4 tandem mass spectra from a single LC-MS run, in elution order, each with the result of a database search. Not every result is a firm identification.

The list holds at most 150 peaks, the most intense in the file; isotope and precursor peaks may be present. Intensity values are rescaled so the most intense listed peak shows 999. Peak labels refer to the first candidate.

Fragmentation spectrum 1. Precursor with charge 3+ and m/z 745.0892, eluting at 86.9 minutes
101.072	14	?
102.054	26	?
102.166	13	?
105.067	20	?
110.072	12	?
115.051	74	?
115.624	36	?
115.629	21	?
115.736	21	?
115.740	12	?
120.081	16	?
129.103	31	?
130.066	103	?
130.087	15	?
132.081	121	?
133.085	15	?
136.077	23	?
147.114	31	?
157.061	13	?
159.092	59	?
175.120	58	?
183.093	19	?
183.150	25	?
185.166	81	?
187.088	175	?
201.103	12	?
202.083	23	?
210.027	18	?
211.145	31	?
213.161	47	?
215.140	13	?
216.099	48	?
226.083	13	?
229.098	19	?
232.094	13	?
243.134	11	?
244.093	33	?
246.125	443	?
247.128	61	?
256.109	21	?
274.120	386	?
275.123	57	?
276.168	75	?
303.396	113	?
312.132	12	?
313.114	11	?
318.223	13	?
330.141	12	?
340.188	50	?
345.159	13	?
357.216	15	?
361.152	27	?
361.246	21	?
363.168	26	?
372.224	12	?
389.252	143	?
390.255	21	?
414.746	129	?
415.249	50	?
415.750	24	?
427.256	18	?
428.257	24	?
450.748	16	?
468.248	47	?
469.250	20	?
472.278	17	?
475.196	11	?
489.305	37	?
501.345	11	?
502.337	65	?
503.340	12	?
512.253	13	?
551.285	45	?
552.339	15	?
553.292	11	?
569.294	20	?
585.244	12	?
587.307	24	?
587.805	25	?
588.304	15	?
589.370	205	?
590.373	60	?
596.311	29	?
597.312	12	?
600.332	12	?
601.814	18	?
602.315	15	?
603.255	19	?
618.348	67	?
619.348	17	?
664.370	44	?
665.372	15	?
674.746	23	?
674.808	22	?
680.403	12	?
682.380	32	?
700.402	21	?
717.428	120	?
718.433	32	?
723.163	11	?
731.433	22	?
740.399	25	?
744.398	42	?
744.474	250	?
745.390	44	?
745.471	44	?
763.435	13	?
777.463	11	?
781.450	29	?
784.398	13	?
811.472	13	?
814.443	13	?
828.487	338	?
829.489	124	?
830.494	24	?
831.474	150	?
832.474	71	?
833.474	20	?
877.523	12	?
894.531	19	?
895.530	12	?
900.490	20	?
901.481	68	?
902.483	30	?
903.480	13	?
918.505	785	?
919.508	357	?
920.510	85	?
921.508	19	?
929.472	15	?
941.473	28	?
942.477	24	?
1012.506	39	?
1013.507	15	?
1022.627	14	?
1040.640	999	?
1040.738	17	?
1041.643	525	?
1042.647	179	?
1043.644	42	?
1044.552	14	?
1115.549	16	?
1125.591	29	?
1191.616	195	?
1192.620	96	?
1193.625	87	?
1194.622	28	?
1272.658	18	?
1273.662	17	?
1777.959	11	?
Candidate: none found

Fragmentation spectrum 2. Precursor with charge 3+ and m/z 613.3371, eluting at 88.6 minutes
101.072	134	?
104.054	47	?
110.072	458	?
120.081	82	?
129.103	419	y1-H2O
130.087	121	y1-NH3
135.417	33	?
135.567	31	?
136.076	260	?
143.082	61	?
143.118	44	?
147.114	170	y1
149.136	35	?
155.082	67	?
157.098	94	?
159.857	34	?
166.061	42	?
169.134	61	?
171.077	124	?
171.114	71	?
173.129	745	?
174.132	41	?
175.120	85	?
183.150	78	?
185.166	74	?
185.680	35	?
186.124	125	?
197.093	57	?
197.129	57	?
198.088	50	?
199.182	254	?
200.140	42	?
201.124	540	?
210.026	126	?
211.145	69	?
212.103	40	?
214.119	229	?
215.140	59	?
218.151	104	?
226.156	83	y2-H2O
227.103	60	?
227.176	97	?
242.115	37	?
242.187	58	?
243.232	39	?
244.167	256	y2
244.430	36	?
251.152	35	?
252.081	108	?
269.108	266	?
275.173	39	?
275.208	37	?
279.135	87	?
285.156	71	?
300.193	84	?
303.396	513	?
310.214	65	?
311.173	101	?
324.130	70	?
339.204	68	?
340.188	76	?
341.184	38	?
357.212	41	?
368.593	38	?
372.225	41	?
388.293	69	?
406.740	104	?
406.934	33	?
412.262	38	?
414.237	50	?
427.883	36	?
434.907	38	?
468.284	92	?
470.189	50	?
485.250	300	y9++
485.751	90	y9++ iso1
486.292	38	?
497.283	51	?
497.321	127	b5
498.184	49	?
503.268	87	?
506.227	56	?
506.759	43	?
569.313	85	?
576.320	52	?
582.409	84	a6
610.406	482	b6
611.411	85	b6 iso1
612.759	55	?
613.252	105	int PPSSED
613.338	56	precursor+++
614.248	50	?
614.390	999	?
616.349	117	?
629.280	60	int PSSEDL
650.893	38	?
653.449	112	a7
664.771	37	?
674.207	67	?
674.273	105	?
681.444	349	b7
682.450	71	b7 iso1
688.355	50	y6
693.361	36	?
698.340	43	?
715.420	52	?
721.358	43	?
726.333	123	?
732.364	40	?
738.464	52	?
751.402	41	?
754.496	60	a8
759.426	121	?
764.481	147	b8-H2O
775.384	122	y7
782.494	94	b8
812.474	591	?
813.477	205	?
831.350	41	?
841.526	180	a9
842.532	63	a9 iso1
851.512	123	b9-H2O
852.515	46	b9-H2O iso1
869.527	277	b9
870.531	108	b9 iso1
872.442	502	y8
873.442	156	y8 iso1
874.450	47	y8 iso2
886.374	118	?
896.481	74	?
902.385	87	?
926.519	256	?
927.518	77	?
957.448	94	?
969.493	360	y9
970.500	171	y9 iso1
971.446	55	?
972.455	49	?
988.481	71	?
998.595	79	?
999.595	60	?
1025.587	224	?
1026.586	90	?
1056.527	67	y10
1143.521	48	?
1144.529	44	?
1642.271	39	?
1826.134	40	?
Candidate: RLVAGLATSPPSSEDLPK
ID confidence: fairly confident, 90%

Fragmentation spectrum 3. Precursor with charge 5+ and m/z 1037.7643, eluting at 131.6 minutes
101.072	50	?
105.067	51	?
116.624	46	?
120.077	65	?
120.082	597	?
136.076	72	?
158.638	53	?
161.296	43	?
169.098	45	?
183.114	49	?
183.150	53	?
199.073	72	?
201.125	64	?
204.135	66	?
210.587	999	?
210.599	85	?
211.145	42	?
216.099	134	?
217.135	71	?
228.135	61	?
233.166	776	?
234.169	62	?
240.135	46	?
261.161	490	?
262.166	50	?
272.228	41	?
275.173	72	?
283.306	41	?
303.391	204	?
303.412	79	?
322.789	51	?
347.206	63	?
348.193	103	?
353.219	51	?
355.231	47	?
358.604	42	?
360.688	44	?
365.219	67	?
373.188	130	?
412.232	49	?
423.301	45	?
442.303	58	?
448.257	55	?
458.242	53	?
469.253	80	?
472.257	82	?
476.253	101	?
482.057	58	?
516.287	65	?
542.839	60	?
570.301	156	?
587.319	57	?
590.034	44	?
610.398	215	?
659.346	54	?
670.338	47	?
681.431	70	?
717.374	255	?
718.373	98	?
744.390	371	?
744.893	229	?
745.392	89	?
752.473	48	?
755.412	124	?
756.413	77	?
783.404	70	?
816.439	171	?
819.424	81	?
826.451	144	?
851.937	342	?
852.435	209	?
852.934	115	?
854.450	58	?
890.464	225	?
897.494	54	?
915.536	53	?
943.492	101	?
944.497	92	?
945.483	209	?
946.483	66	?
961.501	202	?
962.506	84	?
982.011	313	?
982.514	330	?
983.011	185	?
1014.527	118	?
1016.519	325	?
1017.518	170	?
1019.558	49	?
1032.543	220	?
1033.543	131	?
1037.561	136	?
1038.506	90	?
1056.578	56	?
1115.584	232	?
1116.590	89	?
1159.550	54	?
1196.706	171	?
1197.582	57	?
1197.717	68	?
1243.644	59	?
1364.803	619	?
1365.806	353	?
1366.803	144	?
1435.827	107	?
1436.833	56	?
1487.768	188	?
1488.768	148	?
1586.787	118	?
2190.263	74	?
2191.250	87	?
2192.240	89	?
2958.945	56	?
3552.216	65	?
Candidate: unidentified

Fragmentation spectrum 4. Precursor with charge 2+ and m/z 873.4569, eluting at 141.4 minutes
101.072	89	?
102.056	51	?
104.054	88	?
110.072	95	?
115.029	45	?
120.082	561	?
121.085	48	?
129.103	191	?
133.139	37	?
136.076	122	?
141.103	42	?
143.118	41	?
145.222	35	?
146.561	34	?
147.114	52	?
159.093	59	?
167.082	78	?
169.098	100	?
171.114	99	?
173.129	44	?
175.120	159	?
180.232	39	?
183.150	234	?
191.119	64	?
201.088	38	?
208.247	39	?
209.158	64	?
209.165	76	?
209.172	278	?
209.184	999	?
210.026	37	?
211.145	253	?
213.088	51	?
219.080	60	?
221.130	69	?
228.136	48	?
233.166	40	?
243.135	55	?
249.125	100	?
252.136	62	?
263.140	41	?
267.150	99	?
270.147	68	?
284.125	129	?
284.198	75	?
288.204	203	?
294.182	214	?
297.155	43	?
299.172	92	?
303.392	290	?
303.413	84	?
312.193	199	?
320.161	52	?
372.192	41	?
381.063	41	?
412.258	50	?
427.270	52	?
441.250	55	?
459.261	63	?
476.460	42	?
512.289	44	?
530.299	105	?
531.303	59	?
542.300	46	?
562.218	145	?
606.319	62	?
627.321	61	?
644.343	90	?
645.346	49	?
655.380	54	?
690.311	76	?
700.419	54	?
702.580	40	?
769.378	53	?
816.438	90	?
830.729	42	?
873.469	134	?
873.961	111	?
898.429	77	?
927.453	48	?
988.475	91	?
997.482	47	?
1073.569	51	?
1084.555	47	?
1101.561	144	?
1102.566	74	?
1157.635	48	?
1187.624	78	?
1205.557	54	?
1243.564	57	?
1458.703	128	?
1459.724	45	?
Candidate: none found

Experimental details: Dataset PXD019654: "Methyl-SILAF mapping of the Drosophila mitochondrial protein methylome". In terms of species, the sample is from Drosophila melanogaster. Proteolytic enzyme: trypsin. Which fragmentation method? HCD.